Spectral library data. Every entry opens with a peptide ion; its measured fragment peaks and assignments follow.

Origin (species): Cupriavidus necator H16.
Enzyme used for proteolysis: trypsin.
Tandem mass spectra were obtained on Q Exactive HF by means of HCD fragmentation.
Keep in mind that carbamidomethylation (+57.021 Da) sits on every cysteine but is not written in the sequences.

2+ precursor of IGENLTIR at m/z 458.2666
69.07	0.03;
70.07	0.03;
72.08	0.05;
84.05	0.04 <imm. E-H2O>;
86.10	1.00 <imm. L/I>;
102.06	0.07 <imm. E>;
110.07	0.01;
120.08	0.02;
136.08	0.01;
143.12	0.04 <a_2>;
147.11	0.02;
157.13	0.11;
171.11	0.11 <b_2>;
175.12	0.06 <y_1>;
185.13	0.07;
187.07	0.02 <internal-GE>;
211.17	0.02;
235.12	0.02;
256.17	0.03;
288.20	0.03 <y_2>;
300.16	0.02 <b_3>;
301.11	0.02 <internal-GEN>;
369.18	0.01;
389.25	0.10 <y_3>;
414.20	0.01 <b_4>;
502.34	0.05 <y_4>;
510.25	0.01;
616.38	0.09 <y_5>;
745.42	0.06 <y_6>;
802.44	0.16 <y_7>;
820.40	0.01
How sure: 0.99

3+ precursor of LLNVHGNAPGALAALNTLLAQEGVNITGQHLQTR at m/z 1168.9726
341.22	0.39 <b_3>;
404.23	0.37 <y_3>;
440.29	0.19 <b_4>;
517.31	0.29 <y_4>;
549.35	0.21 <a_5>;
567.31	0.23;
572.26	0.18;
577.34	0.35 <b_5>;
614.84	0.25 <b_13^2+>;
634.36	0.21 <b_6>;
650.36	0.41 <b_14^2+>;
654.37	0.39 <y_5>;
662.36	0.26 <y_12^2+>;
704.34	0.21;
748.41	0.28 <b_7>;
792.44	0.20;
805.45	0.55 <b_17-H2O^2+>;
814.45	0.52 <b_17^2+>;
814.95	0.67 <b_17^2+ isotope>;
819.45	0.95 <b_8>;
826.93	0.19;
839.45	0.51 <y_7>;
871.49	0.24;
921.48	0.25;
940.50	0.82 <y_8>;
1018.52	0.29;
1022.88	0.38;
1044.55	0.26 <b_11>;
1053.58	0.27 <y_9>;
1093.92	0.20;
1143.51	0.54;
1157.63	0.27 <b_12>;
1163.30	0.46 <precursor-NH3^3+>;
1170.61	0.23;
1181.59	0.22;
1223.61	0.22;
1224.61	0.25;
1228.69	0.39 <b_13>;
1236.64	0.43;
1243.54	0.19;
1244.55	0.22;
1299.71	0.28 <b_14>;
1301.60	0.24;
1323.72	1.00 <y_12>;
1325.71	0.31;
1335.73	0.19;
1343.74	0.48 <y_26^2+>;
1387.19	0.19;
1400.66	0.22;
1412.80	0.31 <b_15>;
1452.76	0.69 <y_13>;
1464.80	0.43 <y_29^2+>;
1465.77	0.25;
1533.31	0.30 <y_30^2+>;
1533.83	0.47;
1567.75	0.20;
1580.82	0.62 <y_14>;
1638.79	0.23;
1651.86	0.86 <y_15>;
1740.96	0.21 <b_18>;
1764.94	0.49 <y_16>;
1854.06	0.25 <b_19>;
1879.02	0.23;
1918.95	0.20
How sure: 0.99

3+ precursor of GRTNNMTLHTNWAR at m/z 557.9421
129.10	0.04;
136.08	0.06;
158.09	0.05 <b_3^2+>;
167.08	0.05;
175.12	0.30 <y_1>;
185.09	0.06;
197.10	0.04 <b_2-NH3>;
209.92	0.30;
209.93	0.21;
215.14	0.05 <internal-TL>;
229.02	0.04;
233.10	0.04 <internal-MT>;
239.11	0.04 <internal-HT>;
246.16	0.04 <y_2>;
251.15	0.04 <internal-LH>;
299.66	0.07;
304.21	0.10;
323.66	0.07;
370.66	0.04;
379.17	0.06 <b_7-H2O^2+>;
383.69	0.28 <y_6-H2O^2+>;
392.70	0.36 <y_6^2+>;
421.72	0.04;
432.24	0.07 <y_3>;
440.23	0.06 <y_7-H2O^2+>;
448.21	0.04;
451.44	0.04;
459.77	0.04;
490.75	0.04;
496.16	0.03;
499.25	0.06;
513.25	0.07 <b_9^2+>;
542.80	0.06;
543.26	0.31 <b_5>;
546.28	0.40 <y_4>;
546.60	0.06;
549.26	0.04;
551.94	0.58 <precursor-H2O^3+>;
577.82	0.04;
585.77	0.05;
620.80	0.08 <b_11^2+>;
641.28	0.05;
646.31	0.03 <a_6>;
647.33	1.00 <y_5>;
650.79	0.04;
654.30	0.04;
674.31	0.20 <b_6>;
684.81	0.04;
707.32	0.05;
714.84	0.04;
747.36	0.05 <a_7>;
757.34	0.21 <b_7-H2O>;
766.37	0.17 <y_6-H2O>;
775.35	0.34 <b_7>;
777.35	0.06;
784.38	0.64 <y_6>;
816.42	0.05;
860.44	0.34 <a_8>;
888.43	0.55 <b_8>;
897.47	0.24 <y_7>;
998.52	0.12 <y_8>;
1129.55	0.04 <y_9>;
1208.11	0.04;
1476.06	0.04
How sure: 0.99

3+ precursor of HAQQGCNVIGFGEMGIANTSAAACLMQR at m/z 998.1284
205.10	0.04 <internal-GF>;
209.10	0.04 <b_2>;
211.36	0.04;
216.10	0.05 <internal-NT>;
287.14	0.05 <internal-ANT>;
303.18	0.11 <y_2>;
318.11	0.05 <internal-GEM>;
334.14	0.04 <internal-FGE>;
375.13	0.06 <internal-GEMG>;
391.16	0.10 <internal-GFGE>;
434.22	0.13 <y_3>;
448.20	0.15 <b_8^2+>;
465.22	0.06 <b_4>;
504.24	0.04 <y_9^2+>;
504.74	0.04 <b_9^2+>;
522.20	0.04;
533.25	0.08 <b_10^2+>;
547.30	0.09 <y_4>;
579.22	0.05;
606.78	0.06 <b_11^2+>;
635.29	0.07 <b_12^2+>;
664.31	0.04;
682.27	0.04 <b_6>;
692.31	0.06;
699.82	0.07 <b_13^2+>;
707.33	0.26 <y_5>;
763.34	0.04;
778.37	0.36 <y_6>;
785.34	0.05 <b_15-NH3^2+>;
793.84	0.09 <b_15^2+>;
796.31	0.14 <b_7>;
849.41	0.40 <y_7>;
867.39	0.08 <a_8>;
877.38	0.04 <b_8-H2O>;
895.38	0.48 <b_8>;
920.44	0.32 <y_8>;
980.47	0.05 <a_9>;
990.46	0.04 <b_9-H2O>;
991.45	0.07 <b_9-NH3>;
1007.48	0.49 <y_9>;
1008.47	1.00 <b_9>;
1065.49	0.29 <b_10>;
1108.52	0.28 <y_10>;
1204.56	0.07 <y_11-H2O>;
1205.55	0.15 <y_11-NH3>;
1212.56	0.28 <b_11>;
1222.57	0.54 <y_11>;
1269.58	0.08 <b_12>;
1275.59	0.08 <y_12-H2O>;
1276.58	0.21 <y_12-NH3>;
1278.57	0.05;
1293.60	0.63 <y_12>;
1398.62	0.18 <b_13>;
1406.69	0.07 <y_13>;
1445.69	0.04 <y_14-H2O>;
1446.69	0.08 <y_14-NH3>;
1463.71	0.21 <y_14>;
1529.66	0.11 <b_14>;
1586.68	0.16 <b_15>;
1594.75	0.06 <y_15>;
1699.77	0.10 <b_16>;
1770.81	0.07 <b_17>;
1780.81	0.06 <y_17>;
1984.91	0.04 <y_19>
How sure: 0.99

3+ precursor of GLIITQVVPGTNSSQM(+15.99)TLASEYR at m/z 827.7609
171.11	0.02 <b_2>;
175.12	0.05 <y_1>;
183.15	0.02;
185.16	0.05;
186.12	0.03;
197.13	0.02;
199.18	0.04;
210.05	0.03;
213.16	0.04;
214.12	0.02;
227.18	0.03;
228.13	0.02;
230.11	0.03;
234.14	0.03;
240.17	0.02;
244.17	0.02;
267.11	0.02;
268.17	0.03;
272.17	0.02;
284.20	0.08 <b_3>;
329.18	0.04 <internal-TQV>;
335.19	0.03;
338.18	0.05 <y_2>;
367.23	0.02;
380.19	0.02;
397.28	0.02 <b_4>;
428.25	0.02 <internal-TQVV>;
442.27	0.02 <internal-ITQV>;
554.26	0.05 <y_4>;
620.36	0.02;
625.29	0.08 <y_5>;
665.87	0.04;
705.38	0.02;
711.44	0.02;
714.39	1.00;
725.45	0.04 <b_7>;
738.38	0.03 <y_6>;
797.38	0.07 <y_15-CH4SO^2+>;
808.42	0.03;
820.37	0.04 <y_15-H2O^2+>;
820.87	0.05 <y_15-NH3^2+>;
824.52	0.03 <b_8>;
829.38	0.22 <y_15^2+>;
839.43	0.05 <y_7>;
878.91	0.03 <y_16^2+>;
879.42	0.04 <y_16^2+ isotope>;
922.46	0.03 <y_8-CH4SO>;
926.44	0.02;
932.92	0.02;
949.53	0.03;
964.92	0.02;
986.46	0.03 <y_8>;
994.52	0.02;
1005.99	0.02;
1037.99	0.04;
1039.52	0.02;
1050.53	0.02;
1069.98	0.03;
1102.51	0.02;
1114.52	0.02 <y_9>;
1201.55	0.02 <y_10>;
1330.72	0.05;
1427.78	0.03;
1657.75	0.04 <y_15>
How sure: 0.99